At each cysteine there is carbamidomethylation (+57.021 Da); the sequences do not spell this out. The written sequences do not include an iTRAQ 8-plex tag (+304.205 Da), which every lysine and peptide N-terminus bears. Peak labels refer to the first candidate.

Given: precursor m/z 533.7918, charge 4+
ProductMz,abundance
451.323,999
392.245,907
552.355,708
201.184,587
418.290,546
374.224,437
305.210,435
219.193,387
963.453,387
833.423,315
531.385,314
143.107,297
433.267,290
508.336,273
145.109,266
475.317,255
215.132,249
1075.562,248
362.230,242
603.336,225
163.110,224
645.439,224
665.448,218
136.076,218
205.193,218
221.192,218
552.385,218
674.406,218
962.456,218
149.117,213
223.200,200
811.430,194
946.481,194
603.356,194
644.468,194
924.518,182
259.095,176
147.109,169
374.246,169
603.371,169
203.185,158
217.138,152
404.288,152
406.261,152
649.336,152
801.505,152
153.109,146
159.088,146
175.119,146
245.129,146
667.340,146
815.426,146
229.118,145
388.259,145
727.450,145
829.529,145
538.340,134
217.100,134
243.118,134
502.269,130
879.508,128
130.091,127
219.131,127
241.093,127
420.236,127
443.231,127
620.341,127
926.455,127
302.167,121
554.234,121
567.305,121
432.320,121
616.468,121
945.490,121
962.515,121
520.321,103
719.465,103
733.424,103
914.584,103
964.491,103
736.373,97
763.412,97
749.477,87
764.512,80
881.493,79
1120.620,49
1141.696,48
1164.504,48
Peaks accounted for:
451.32,y1
552.36,y2
665.45,y3
392.25,b1
603.34,b3
833.42,b5
962.46,b6
1075.56,b7
815.43,b5-H2O
305.21,whole tag
Assignment: SPNTEEIFNMLTK
Conf.: 0.99
Competing matches: nothing close
Mods: only the fixed ones
Chemical formula: C80[13C]14H154N22[15N]2O29S
Precursor error: -3.0 ppm
Backbone bonds with an ion: 8 of 12
Source protein: Transcription elongation factor spt6 (SUPT6H, A0ABI7ZA67)
Location: 1141-1153
Neutral mass: 2131.138 Da
Stretches of unproven order: P2-N3, T4-E5, F8-M10

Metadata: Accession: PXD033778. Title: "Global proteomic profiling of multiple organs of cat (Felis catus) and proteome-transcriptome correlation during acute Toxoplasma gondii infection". Taxonomy: Felis catus. Recorded for this sample: time: 7 days post-infection. The proteins underwent trypsin digestion. Mass spectrometer: TripleTOF 5600.